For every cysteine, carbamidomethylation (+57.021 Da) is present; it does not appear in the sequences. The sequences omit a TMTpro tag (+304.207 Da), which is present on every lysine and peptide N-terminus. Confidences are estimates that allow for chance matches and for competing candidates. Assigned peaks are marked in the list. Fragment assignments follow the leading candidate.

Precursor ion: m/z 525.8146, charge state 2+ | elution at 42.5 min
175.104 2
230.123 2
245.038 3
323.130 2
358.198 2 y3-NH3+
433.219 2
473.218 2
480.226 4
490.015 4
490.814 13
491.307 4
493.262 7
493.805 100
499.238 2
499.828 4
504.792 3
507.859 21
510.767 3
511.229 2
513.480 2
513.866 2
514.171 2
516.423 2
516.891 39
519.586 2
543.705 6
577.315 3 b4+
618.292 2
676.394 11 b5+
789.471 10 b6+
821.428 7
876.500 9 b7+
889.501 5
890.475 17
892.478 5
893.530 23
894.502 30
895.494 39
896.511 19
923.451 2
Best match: GAGSVISR - weak, 60%; GISNLSR - very weak, 30%

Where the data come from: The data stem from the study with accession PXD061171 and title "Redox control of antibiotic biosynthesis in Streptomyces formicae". Material from Streptomyces formicae was analysed. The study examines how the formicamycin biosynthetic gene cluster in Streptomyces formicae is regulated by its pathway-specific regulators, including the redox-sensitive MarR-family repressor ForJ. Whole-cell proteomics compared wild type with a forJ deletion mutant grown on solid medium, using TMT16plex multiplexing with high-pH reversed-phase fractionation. The sample: material: whole-cell biomass; medium: SFM agar; time: 5 days growth. enzyme=trypsin. Instrument and fragmentation method: Orbitrap Eclipse, CID.